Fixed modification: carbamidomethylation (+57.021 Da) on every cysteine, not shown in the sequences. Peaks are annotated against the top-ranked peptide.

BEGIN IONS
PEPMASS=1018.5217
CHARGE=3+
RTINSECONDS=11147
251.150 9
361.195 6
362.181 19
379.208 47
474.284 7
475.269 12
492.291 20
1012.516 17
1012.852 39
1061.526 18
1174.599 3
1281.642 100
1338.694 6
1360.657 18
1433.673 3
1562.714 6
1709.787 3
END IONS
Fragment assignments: 1061.53 is y9, 1174.60 is y10, 1360.66 is y12, 1562.71 is y14, 1709.79 is y15, 1281.64 is y24²⁺, 379.21 is b3, 492.29 is b4, 361.20 is b3-H2O, 362.18 is b3-NH3, 474.28 is b4-H2O, 475.27 is b4-NH3, 1012.52 is p-H2O³⁺, 1012.85 is p-NH3³⁺, 251.15 is internal LH
Putative peptide: QLHIPLGDVSVGKFSDGEISTEINENVR (prob. 90%)
Modified residues: none; Elemental formula: C132H213N37O46; Calculated mass: 3052.5465 Da; Mass error: -1.1 ppm; Share of listed intensity explained: 97%; Bond coverage: 7 of 27; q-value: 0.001; Observed mass: 3052.543 Da; Order not shown by the fragments: Q1-H3, P5-K13, S15-D16, G17-E18, S20-R28

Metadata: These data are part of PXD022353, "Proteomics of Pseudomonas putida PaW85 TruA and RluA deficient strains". Taxon: Pseudomonas putida KT2440. Protease for the digest: trypsin. Source instrument: LTQ Orbitrap XL.